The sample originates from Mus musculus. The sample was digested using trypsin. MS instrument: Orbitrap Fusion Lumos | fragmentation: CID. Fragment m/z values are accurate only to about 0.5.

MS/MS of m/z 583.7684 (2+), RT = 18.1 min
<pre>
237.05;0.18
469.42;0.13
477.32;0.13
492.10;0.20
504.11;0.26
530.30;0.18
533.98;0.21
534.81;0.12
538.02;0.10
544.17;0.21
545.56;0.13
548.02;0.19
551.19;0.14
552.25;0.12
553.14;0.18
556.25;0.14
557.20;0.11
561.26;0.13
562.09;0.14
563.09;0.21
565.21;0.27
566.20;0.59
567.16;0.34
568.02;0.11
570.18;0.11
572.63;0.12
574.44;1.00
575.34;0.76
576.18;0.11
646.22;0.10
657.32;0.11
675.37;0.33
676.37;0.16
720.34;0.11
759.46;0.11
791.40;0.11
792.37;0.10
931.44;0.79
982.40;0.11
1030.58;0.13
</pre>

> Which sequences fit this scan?
EVM[Oxidation]ADLEESK 99%

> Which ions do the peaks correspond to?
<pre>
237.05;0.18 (unassigned)
469.42;0.13 (unassigned)
477.32;0.13 (unassigned)
492.10;0.20 (y(4))
504.11;0.26 (unassigned)
530.30;0.18 (unassigned)
533.98;0.21 (unassigned)
534.81;0.12 (unassigned)
538.02;0.10 (unassigned)
544.17;0.21 (b(5)-H2O)
545.56;0.13 (unassigned)
548.02;0.19 (unassigned)
551.19;0.14 (unassigned)
552.25;0.12 (unassigned)
553.14;0.18 (unassigned)
556.25;0.14 (unassigned)
557.20;0.11 (unassigned)
561.26;0.13 (unassigned)
562.09;0.14 (b(5))
563.09;0.21 (unassigned)
565.21;0.27 (unassigned)
566.20;0.59 (unassigned)
567.16;0.34 (unassigned)
568.02;0.11 (unassigned)
570.18;0.11 (unassigned)
572.63;0.12 (unassigned)
574.44;1.00 (prec-H2O²⁺)
575.34;0.76 (unassigned)
576.18;0.11 (unassigned)
646.22;0.10 (unassigned)
657.32;0.11 (b(6)-H2O)
675.37;0.33 (b(6))
676.37;0.16 (b(6)+i)
720.34;0.11 (y(6))
759.46;0.11 (unassigned)
791.40;0.11 (y(7))
792.37;0.10 (unassigned)
931.44;0.79 (unassigned)
982.40;0.11 (unassigned)
1030.58;0.13 (unassigned)
</pre>

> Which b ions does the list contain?
b5 and b6.